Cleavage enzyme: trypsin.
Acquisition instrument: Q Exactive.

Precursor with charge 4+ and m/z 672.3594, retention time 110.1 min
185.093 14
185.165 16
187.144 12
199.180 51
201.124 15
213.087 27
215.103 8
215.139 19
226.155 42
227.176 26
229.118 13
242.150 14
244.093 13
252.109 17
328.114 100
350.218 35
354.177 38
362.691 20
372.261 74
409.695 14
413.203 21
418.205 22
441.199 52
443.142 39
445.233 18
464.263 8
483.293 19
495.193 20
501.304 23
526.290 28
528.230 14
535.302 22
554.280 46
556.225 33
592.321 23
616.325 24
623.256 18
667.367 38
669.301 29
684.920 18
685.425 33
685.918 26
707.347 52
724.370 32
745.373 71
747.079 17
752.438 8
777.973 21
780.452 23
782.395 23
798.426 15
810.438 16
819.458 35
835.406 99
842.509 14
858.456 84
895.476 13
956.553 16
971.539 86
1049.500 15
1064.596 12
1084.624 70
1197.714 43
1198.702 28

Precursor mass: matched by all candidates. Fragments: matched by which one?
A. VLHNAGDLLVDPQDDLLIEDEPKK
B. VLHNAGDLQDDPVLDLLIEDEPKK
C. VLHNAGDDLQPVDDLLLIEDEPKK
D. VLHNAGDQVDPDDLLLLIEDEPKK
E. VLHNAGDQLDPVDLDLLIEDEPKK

VLHNAGDQVDPDDLLLLIEDEPKK (D).

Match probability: 90%
Explained peaks:
328.114: int(DPD)
835.406: b8
971.539: y8
858.456: y7
372.261: y3
745.373: y6
1084.624: y9
707.347: b7
441.199: int(PDDL)
199.180: int(LL-CO)
554.280: int(PDDLL)
1197.714: y10
226.155: int(PK)
443.142: int(DPDD)
354.177: b7(2+)
667.367: int(PDDLLL)
350.218: b3
819.458: y14(2+)
213.087: int(DP)
227.176: int(LL)
616.325: y5
592.321: b6
501.304: y4
535.302: b5
418.205: b8(2+)
483.293: y4-H2O
252.109: int(HN)
185.165: a2
1049.500: b10
201.124: int(DL-CO)
242.150: y4-H2O(2+)
185.093: int(DP-CO)
409.695: b8-NH3(2+)
229.118: int(DL)
244.093: int(DQ)
215.103: int(VD)
464.263: b4